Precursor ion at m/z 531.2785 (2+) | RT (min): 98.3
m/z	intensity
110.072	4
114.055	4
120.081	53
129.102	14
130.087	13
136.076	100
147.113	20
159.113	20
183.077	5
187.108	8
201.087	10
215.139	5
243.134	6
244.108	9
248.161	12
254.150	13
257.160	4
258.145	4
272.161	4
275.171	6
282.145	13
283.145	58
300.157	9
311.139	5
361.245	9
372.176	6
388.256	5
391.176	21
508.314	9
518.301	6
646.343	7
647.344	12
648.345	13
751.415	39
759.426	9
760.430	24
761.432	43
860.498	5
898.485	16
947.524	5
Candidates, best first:
* YFGWFLTK (high)
Chemical formula: C56H72N10O11; Calculated mass: 1060.5382 Da; Intensity explained: 61%; Bond coverage: 6 of 7; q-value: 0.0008; Precursor neutral mass: 1060.542 Da; Specificity: one end was not made by the enzyme
Marked peaks: Y immonium (136.08); a2 (283.15); F immonium (120.08); y6 (751.42); internal FGW (391.18); y1 (147.11); y7 (898.49); y1-H2O (129.10); y1-NH3 (130.09); y2 (248.16); y3 (361.25); y4 (508.31); internal GW (244.11); internal LT (215.14); b2 (311.14)

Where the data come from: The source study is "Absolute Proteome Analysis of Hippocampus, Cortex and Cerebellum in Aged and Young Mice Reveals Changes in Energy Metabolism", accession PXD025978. The sample material stems from Mus musculus. Sample details: strain: C57BL/10J; extract: SDS lysate, MED FASP LysC and trypsin digest. The digesting enzyme was trypsin. The mass spectrometer used was Q Exactive HF, with HCD as the fragmentation method.